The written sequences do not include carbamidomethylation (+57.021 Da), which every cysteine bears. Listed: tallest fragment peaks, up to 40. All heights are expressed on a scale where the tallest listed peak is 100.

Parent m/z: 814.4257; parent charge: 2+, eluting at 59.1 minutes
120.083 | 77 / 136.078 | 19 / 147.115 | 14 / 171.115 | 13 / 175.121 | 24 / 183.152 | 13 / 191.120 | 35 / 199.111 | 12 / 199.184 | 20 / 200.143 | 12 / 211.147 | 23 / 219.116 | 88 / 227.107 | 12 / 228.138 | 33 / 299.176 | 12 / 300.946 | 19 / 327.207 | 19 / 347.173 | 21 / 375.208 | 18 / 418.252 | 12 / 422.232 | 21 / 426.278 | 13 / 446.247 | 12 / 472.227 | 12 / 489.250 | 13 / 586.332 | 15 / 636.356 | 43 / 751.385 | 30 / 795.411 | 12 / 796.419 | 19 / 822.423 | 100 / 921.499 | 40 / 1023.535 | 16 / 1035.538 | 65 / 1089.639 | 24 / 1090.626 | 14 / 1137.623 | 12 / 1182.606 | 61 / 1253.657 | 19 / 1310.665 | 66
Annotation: 175.121 = y1 | 636.356 = y5 | 751.385 = y6 | 822.423 = y7 | 921.499 = y8 | 1035.538 = y9 | 1182.606 = y10 | 1253.657 = y11 | 1310.665 = y12 | 219.116 = b2 | 375.208 = b4 | 446.247 = b5 | 418.252 = y3-NH3 | 191.120 = a2 | 171.115 = int AV | 228.138 = int AVG | 299.176 = int AVGA | 120.083 = F immonium
Shortlist:
  FAVGAFNVADSNFLR [99%]
Chemical formula: C75H110N20O21
Error: +13.1 ppm
Explained intensity: 68%
Bond coverage: 10 of 14
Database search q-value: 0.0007
Observed mass: 1626.837 Da

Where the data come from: Experimental condition: material: bacterial cells; medium: meat simulation medium; time: exponential growth phase. The digestion used trypsin. The peptide ions were fragmented by HCD; the mass spectrometer was Q Exactive HF-X.